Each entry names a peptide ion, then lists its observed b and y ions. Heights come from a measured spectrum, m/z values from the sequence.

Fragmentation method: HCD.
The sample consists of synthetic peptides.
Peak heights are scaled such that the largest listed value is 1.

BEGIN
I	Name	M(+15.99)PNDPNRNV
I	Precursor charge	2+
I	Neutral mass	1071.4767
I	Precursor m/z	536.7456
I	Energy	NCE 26
118.086 0.035 <y1>
232.129 0.081 <y2>
245.095 0.235 <b2>
300.167 0.074 <y5²⁺>
359.138 0.086 <b3>
388.230 0.034 <y3>
414.702 0.031 <y7²⁺>
421.185 0.078 <b7²⁺>
463.228 0.293 <y8²⁺>
474.165 0.344 <b4>
478.206 0.188 <b8²⁺>
502.273 0.051 <y4>
599.326 1.000 <y5>
714.353 0.273 <y6>
828.396 0.355 <y7>
841.362 0.040 <b7>
925.449 0.258 <y8>
END

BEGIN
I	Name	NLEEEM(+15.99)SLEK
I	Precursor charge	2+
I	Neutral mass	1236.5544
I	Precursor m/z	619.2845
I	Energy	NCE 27
147.113 0.068 <y1>
228.134 0.525 <b2>
276.155 0.068 <y2>
312.157 0.013 <y5²⁺>
357.177 0.180 <b3>
376.678 0.005 <y6²⁺>
389.239 0.028 <y3>
441.200 0.009 <y7²⁺>
476.271 0.073 <y4>
486.219 0.032 <b4>
505.721 0.015 <y8²⁺>
562.263 0.092 <y9²⁺>
615.262 0.015 <b5>
623.307 0.084 <y5>
752.349 0.164 <y6>
762.297 0.011 <b6>
849.329 0.006 <b7>
881.392 0.483 <y7>
962.414 0.007 <b8>
1010.435 1.000 <y8>
1091.456 0.007 <b9>
1123.519 0.018 <y9>
END

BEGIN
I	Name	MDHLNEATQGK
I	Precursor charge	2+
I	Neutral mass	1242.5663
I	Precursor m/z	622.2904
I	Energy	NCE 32
147.113 0.173 <y1>
204.134 0.478 <y2>
247.075 0.031 <b2>
332.193 0.182 <y3>
384.134 0.811 <b3>
433.241 0.196 <y4>
497.218 0.220 <b4>
499.257 1.000 <y9²⁺>
504.278 0.211 <y5>
556.770 0.233 <y10²⁺>
611.261 0.112 <b5>
633.320 0.145 <y6>
740.303 0.199 <b6>
747.363 0.709 <y7>
860.447 0.592 <y8>
912.388 0.093 <b8>
997.506 0.068 <y9>
1040.447 0.048 <b9>
1097.468 0.043 <b10>
1112.533 0.061 <y10>
END

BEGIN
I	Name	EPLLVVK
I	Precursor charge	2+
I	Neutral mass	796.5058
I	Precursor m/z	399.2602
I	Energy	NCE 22
147.113 0.359 <y1>
246.181 0.761 <y2>
286.213 0.120 <y5²⁺>
334.739 0.147 <y6²⁺>
345.250 1.000 <y3>
458.334 0.545 <y4>
571.418 0.418 <y5>
END

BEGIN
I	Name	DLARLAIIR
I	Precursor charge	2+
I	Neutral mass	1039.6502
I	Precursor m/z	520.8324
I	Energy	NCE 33
175.119 0.561 <y1>
229.118 0.124 <b2>
288.203 0.055 <y2>
401.287 0.039 <y3>
406.777 0.058 <y7²⁺>
456.257 0.070 <b4>
463.319 1.000 <y8²⁺>
472.324 0.131 <y4>
585.408 0.158 <y5>
640.378 0.084 <b6>
753.462 0.285 <b7>
END